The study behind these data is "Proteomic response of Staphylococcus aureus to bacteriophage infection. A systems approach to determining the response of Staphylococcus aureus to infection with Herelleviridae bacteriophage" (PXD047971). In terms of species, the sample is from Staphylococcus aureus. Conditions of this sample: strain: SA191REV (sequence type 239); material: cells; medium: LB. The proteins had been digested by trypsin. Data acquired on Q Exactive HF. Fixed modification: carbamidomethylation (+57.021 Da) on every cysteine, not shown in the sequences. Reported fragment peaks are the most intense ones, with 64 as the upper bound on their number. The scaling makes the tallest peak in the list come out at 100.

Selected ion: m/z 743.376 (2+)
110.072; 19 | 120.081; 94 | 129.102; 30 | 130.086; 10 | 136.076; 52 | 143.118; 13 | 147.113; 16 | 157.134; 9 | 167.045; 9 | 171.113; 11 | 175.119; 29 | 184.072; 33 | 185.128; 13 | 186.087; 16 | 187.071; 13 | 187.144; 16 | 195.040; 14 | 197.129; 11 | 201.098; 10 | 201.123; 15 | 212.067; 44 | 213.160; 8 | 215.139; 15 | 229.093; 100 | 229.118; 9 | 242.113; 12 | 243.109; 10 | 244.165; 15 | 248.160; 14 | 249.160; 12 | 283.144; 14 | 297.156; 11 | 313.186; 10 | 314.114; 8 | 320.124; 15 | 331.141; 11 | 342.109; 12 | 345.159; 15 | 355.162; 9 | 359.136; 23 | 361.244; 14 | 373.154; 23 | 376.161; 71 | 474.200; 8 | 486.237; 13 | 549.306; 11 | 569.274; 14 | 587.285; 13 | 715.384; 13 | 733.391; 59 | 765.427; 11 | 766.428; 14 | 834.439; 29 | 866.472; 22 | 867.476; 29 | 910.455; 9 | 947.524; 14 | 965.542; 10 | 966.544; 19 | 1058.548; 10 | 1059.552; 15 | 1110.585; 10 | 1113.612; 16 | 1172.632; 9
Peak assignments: y1 +K = 147.113, y2 +T = 248.160, y3 +L = 361.244, y5 +GM = 549.306, y7 +PS = 733.391, y8 +T = 834.439, y9 +I = 947.524, y10 +Y = 1110.585, b2 +NN = 229.093, b3 +F = 376.161, y1-H2O = 129.102, y1-NH3 = 130.086, y7-H2O = 715.384, b2-NH3 = 212.067, b3-NH3 = 359.136, a2 = 201.098, internal IT-CO = 187.144, internal IT-H2O = 197.129, internal IT = 215.139, internal PSG = 242.113, internal PSGM = 373.154, internal PSGML = 486.237, internal PSGMLT = 587.285, Imm-F = 120.081, Imm-Y = 136.076
Best candidate: NNFYITPSGMLTK
Probability: 99%
Chemical formula: C67H104N16O20S
Cleavages seen: 9 of 12
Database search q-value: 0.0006